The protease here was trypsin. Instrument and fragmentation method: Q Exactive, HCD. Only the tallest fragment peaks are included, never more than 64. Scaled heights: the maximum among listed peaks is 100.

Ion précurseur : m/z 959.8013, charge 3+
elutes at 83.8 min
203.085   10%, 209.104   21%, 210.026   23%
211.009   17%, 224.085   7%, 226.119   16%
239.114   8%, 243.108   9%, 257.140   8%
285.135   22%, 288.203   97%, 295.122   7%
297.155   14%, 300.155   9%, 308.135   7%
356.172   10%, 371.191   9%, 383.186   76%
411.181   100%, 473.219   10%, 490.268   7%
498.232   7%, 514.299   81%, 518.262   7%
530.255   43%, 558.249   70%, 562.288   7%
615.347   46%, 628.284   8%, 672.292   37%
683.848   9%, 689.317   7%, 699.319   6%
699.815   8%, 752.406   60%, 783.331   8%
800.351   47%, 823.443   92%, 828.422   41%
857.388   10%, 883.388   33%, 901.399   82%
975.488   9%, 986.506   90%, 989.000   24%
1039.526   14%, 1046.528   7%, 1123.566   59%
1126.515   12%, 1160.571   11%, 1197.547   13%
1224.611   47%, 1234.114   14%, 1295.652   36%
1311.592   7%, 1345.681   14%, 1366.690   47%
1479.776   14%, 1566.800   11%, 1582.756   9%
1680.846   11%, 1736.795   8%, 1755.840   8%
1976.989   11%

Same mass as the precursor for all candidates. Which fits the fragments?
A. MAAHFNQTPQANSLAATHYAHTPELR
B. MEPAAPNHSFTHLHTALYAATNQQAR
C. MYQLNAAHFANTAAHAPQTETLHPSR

Pick A, MAAHFNQTPQANSLAATHYAHTPELR. In terms of matched b and y ions, the counts are 31 for A, 0 for B and 0 for C.

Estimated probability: 0.99
Assignments: b2 203.085, int. AH 209.104, int. PQ 226.119, int. TH 239.114, int. NQ 243.108, int. HF-CO 257.140, int. HF 285.135, y2 288.203, int. PQA 297.155, int. AHF 356.172, a4 383.186, b4 411.181, int. PQANS 498.232, y4 514.299, a5 530.255, b5 558.249, y9++ 562.288, y5 615.347, b6 672.292, y12++ 683.848, b13++ 699.815, y6 752.406, b7-NH3 783.331, b7 800.351, y7 823.443, b8-H2O 883.388, b8 901.399, y8 986.506, y18++ 989.000, y19++ 1039.526, y9 1123.566, b10 1126.515, y21++ 1160.571, b11 1197.547, y10 1224.611, y22++ 1234.114, y11 1295.652, b12 1311.592, y12 1366.690, y13 1479.776, y14 1566.800, b15 1582.756, y15 1680.846, y18 1976.989